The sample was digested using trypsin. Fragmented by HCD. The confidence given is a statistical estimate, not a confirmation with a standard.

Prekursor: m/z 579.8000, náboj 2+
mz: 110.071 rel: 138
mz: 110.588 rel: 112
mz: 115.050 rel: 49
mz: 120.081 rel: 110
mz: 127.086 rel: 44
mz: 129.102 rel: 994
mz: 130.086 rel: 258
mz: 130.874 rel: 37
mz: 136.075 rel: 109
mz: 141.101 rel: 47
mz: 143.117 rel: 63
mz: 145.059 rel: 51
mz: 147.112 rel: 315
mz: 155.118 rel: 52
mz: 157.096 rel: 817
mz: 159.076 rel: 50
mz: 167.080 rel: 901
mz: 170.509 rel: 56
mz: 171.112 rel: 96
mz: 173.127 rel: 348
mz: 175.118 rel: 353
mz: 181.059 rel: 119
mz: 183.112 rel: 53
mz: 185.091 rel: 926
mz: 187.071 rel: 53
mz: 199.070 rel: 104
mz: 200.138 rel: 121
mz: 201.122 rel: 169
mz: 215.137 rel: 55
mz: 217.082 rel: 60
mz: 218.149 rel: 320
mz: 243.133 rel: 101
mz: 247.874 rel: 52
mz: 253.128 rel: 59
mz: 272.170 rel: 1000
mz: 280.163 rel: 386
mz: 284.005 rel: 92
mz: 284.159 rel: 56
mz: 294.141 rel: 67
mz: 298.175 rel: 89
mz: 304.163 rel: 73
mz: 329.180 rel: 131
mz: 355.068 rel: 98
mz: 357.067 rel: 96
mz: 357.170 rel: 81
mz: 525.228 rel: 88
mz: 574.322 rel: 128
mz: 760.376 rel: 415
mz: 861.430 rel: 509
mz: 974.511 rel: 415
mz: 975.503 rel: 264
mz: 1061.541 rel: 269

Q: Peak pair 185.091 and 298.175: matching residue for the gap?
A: Peak-to-peak difference 113.084; matches leucine or isoleucine (L/I), residue mass 113.084.

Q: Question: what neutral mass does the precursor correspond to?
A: With 1.00728 as the proton mass, (m/z − 1.00728) × 2 = 1157.585 Da.

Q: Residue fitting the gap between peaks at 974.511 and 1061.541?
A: For a gap of 87.030, the match is serine (S), with residue mass 87.032.

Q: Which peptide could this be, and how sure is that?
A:
  PSLTGENLEAK [99%]

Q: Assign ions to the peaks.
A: 129.102: y1-H2O+; 130.086: y1-NH3+; 147.112: y1+; 157.096: a2+; 159.076: internal-TG; 167.080: b2-H2O+; 185.091: b2+; 187.071: internal-GE; 200.138: y2-H2O+; 201.122: y2-NH3+; 215.137: internal-LT; 218.149: y2+; 243.133: internal-LE; 280.163: b3-H2O+; 298.175: b3+; 329.180: y3-H2O+; 574.322: y5+; 760.376: y7+; 861.430: y8+; 974.511: y9+; 1061.541: y10+

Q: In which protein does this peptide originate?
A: Uncharacterized protein KIAA1671 (KIAA1671, Q9BY89), residues 1440 to 1450.

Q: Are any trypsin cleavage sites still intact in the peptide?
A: None.

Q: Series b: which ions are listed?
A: b2 and b3.